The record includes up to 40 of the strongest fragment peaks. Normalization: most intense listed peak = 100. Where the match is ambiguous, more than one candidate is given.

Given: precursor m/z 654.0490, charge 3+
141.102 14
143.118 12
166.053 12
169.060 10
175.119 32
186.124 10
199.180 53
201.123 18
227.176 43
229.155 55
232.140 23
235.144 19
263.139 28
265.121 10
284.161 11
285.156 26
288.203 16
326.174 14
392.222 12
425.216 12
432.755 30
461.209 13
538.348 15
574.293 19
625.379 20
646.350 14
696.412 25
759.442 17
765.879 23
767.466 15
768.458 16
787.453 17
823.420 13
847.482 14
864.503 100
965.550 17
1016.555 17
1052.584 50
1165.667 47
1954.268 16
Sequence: LLVGQNGILSTPAASHIIR
Conf.: 99%
Modified residues: none; Error: -0.7 ppm; Source protein: Phosphoglucomutase (MMYC01_201045, A0A175WD44)
Marked peaks: y1 = 175.12; y2 = 288.20; y4 = 538.35; y6 = 696.41; y8 = 864.50; y8++ = 432.76; y9 = 965.55; y10 = 1052.58; y11 = 1165.67; b2 = 227.18; y8-NH3 = 847.48; a2 = 199.18; internal LS = 201.12; internal VGQ = 285.16

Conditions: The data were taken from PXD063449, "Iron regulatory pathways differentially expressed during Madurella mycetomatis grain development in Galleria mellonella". The analysed material came from Madurella mycetomatis. Sample conditions: strain: MM55; material: mycelia; treatment: iron limitation; time: 7 days; medium: iron-deplete yeast nitrogen base with glucose and glutamine, pH 6.5; extract: SDS lysate, FASP tryptic digest. Enzyme: trypsin. Data were collected with HCD fragmentation on Q Exactive.